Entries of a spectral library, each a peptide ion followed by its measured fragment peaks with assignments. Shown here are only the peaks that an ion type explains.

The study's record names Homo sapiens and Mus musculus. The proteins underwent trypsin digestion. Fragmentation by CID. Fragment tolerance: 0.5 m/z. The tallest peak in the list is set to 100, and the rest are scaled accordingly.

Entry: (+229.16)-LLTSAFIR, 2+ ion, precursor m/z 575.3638
175.14	21	y1
271.19	10	y2-NH3
288.20	4	y2
315.34	26	a1
343.28	45	b1
428.24	6	a2
456.34	30	b2
506.24	6	y4
557.35	31	b3
558.42	7	b3 13C
566.41	64	precursor-H2O++
593.42	17	y5
626.38	9	b4-H2O
644.37	17	b4
687.45	5	a5
694.35	45	y6
697.34	11	b5-H2O
715.48	73	b5
716.49	4	b5 13C
807.42	91	y7
808.25	8	y7 13C
834.55	7	a6
862.55	100	b6
863.63	10	b6 13C
975.68	53	b7
Conf.: 99%

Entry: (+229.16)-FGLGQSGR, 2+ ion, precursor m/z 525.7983
175.18	8	y1
232.18	7	y2
319.24	13	y3
349.22	24	a1
377.17	46	b1
434.30	23	b2
447.18	7	y4
504.32	56	y5
505.34	13	y5 13C
516.92	75	precursor-H2O++
519.32	9	a3
547.39	63	b3
604.33	39	b4
617.20	21	y6
674.24	84	y7
675.31	13	y7 13C
732.44	100	b5
802.29	12	b6-NH3
819.39	30	b6
858.35	10	b7-H2O
876.53	56	b7
877.54	7	b7 13C
Conf.: 99%

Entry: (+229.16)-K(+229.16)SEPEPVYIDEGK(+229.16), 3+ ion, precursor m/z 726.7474
402.32	23	b3++
433.54	14	y2
515.60	76	b5++
562.37	41	y3
677.34	70	y4
678.26	20	y4 13C
695.15	100	b8++
721.10	17	precursor-H2O+++
751.56	36	b9++
753.22	4	y11++
790.49	27	y5
791.39	10	y5 13C
803.77	18	b3
808.87	33	b10++
873.62	16	b11++
902.44	4	b12++
953.80	58	y6
1029.96	28	b5
1031.09	5	b5 13C
1375.88	5	y10
Conf.: 99%

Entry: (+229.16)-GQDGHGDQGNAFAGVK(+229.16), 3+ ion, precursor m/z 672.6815
376.29	47	y1
377.33	6	y1 13C
448.70	13	b7++
475.31	14	y2
512.76	9	b8++
530.29	29	b3
531.26	5	b3 13C
532.35	89	y3
533.29	16	y3 13C
541.17	20	b9++
587.25	6	b4
598.25	44	b10++
603.43	74	y4
604.44	7	y4 13C
624.92	26	b11-H2O++
633.90	100	b11++
646.86	7	y11++
698.78	13	b12-NH3++ or b12-H2O++
707.51	84	b12++
724.28	12	b5
742.95	83	b13++
750.43	43	y5
751.45	8	y5 13C
771.60	17	b14++
821.01	24	b15++
896.40	5	b7
1120.73	4	y9
Conf.: 99%

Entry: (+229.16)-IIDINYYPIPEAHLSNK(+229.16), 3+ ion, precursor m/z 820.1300
449.92	10	y6++
456.24	4	b2
490.41	8	y2
562.93	76	y8++
571.34	19	b3
577.51	44	y3
667.86	34	y10++ or b9++
684.62	4	b4
690.38	28	y4
691.52	4	y4 13C
798.59	39	b5
799.63	8	b5 13C
884.97	13	b13++
941.69	11	b14++
944.38	11	y14++ or b6-NH3
961.51	32	b6
985.27	3	b15++
1042.00	5	b16++
1058.68	6	y16++
1124.63	100	y8 or b7
1334.83	37	y10 or b9
1632.06	3	b12
Conf.: 99%